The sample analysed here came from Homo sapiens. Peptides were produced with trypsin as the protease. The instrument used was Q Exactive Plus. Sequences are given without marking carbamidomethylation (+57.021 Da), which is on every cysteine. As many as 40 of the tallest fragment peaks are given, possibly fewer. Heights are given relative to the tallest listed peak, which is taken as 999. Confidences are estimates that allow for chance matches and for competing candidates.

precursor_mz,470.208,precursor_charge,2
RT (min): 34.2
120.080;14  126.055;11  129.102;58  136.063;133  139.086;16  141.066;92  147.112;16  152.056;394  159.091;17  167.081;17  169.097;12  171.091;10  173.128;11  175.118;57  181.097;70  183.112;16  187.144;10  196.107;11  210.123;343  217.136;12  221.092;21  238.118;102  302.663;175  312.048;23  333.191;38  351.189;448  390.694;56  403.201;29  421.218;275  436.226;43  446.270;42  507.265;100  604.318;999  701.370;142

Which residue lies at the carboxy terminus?
That is arginine (R).

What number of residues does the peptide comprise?
Peptide length = 8 residues.

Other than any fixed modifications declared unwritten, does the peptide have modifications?
Yes: phosphorylation on T2.

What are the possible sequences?
GT[Phospho]PPAFNR, 0.99

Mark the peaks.
- y1, 175.118
- y3, 436.226
- y4, 507.265
- y5, 604.318
- y5²⁺, 302.663
- y6, 701.370
- y6²⁺, 351.189
- b2-H3PO4, 141.066
- b3-H3PO4, 238.118
- parent-H3PO4²⁺, 421.218
- int. PA, 169.097
- Imm-F, 120.080